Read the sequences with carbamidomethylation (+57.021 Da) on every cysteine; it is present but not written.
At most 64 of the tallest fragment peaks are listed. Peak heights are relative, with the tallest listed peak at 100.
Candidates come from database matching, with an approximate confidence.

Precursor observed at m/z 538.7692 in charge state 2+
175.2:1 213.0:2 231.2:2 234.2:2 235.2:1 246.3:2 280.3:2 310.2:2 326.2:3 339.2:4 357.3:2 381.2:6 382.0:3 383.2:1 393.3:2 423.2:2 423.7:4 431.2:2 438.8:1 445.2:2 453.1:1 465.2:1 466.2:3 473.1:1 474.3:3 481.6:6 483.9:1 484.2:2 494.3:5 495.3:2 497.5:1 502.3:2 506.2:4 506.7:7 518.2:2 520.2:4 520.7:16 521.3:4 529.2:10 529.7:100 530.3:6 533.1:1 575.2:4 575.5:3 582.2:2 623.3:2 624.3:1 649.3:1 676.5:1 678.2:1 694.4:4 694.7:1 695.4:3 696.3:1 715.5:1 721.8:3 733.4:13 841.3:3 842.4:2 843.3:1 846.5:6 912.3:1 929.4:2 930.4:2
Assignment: ETLGTGHFSK
Est. probability: 99%
Elemental formula: C47H73N13O16
Precursor mass error: -5.5 ppm
Backbone bonds with an ion: 4 of 9
Protein's organism: Prymnesium parvum
Observed mass: 1075.524 Da
Residues whose order the peaks leave open: E1-T2, G4-H7, S9-K10
Annotation:
175.2 1 none
213.0 2 b2-H2O
231.2 2 none
234.2 2 y2
235.2 1 none
246.3 2 none
280.3 2 none
310.2 2 none
326.2 3 b3-H2O
339.2 4 none
357.3 2 none
381.2 6 y3
382.0 3 none
383.2 1 none
393.3 2 none
423.2 2 none
423.7 4 y8^2
431.2 2 none
438.8 1 none
445.2 2 none
453.1 1 none
465.2 1 none
466.2 3 none
473.1 1 none
474.3 3 none
481.6 6 none
483.9 1 none
484.2 2 none
494.3 5 none
495.3 2 none
497.5 1 none
502.3 2 none
506.2 4 none
506.7 7 none
518.2 2 none
520.2 4 none
520.7 16 none
521.3 4 none
529.2 10 none
529.7 100 prec-H2O^2
530.3 6 none
533.1 1 none
575.2 4 none
575.5 3 none
582.2 2 none
623.3 2 none
624.3 1 none
649.3 1 none
676.5 1 none
678.2 1 none
694.4 4 none
694.7 1 none
695.4 3 none
696.3 1 none
715.5 1 none
721.8 3 none
733.4 13 y7
841.3 3 none
842.4 2 none
843.3 1 none
846.5 6 y8
912.3 1 none
929.4 2 none
930.4 2 none

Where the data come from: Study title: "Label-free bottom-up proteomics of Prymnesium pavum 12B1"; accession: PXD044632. The biological material was derived from Prymnesium parvum. Conditions of this sample: strain: 12B1; material: lyophilized cell pellet; extract: tryptic peptides (urea/SDS lysate). Digestion was done with trypsin. Acquisition details: instrument Orbitrap Fusion, fragmentation CID. MS2 resolution: low (0.5 m/z tolerance).